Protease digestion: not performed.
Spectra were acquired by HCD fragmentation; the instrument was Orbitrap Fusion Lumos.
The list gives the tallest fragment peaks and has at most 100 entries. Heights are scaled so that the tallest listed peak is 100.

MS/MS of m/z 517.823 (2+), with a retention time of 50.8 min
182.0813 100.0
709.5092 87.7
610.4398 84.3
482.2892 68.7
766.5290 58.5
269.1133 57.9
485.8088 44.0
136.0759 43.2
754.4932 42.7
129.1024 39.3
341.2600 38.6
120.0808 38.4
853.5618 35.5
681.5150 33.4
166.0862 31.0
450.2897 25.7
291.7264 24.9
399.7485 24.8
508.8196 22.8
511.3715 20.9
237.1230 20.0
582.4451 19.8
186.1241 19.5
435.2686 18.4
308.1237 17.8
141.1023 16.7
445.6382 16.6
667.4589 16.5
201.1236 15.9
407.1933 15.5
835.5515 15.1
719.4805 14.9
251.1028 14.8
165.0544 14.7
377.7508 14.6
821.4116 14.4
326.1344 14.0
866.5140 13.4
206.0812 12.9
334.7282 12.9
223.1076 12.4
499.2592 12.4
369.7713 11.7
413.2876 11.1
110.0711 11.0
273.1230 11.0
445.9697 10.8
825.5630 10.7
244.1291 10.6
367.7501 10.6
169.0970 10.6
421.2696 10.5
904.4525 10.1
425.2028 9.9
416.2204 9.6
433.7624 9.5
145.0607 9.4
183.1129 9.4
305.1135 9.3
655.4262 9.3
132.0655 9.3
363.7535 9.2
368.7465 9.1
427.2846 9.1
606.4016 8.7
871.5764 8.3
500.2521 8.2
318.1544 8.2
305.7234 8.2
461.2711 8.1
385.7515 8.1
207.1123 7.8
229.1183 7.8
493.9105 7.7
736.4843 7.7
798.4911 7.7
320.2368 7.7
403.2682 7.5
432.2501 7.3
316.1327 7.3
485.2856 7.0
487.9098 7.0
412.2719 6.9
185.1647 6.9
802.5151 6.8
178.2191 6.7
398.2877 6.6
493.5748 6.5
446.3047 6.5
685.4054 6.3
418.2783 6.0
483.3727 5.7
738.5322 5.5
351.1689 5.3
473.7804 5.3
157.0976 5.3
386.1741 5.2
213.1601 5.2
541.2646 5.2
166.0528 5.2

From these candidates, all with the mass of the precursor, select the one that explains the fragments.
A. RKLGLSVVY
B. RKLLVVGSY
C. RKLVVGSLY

B fits best. Matching b and y ions: 7 for A, 12 for B and 4 for C.

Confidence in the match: 0.99
Fragment annotation:
182.0813 → y1
269.1133 → y2
326.1344 → y3
425.2028 → y4
398.2877 → b3
511.3715 → b4
610.4398 → b5
305.7234 → b5++
709.5092 → b6
766.5290 → b7
853.5618 → b8
427.2846 → b8++
251.1028 → y2-H2O
308.1237 → y3-H2O
407.1933 → y4-H2O
835.5515 → b8-H2O
418.2783 → b8-H2O++
483.3727 → a4
582.4451 → a5
681.5150 → a6
738.5322 → a7
825.5630 → a8
508.8196 → parent-H2O++
244.1291 → int(VGS)
136.0759 → immonium Y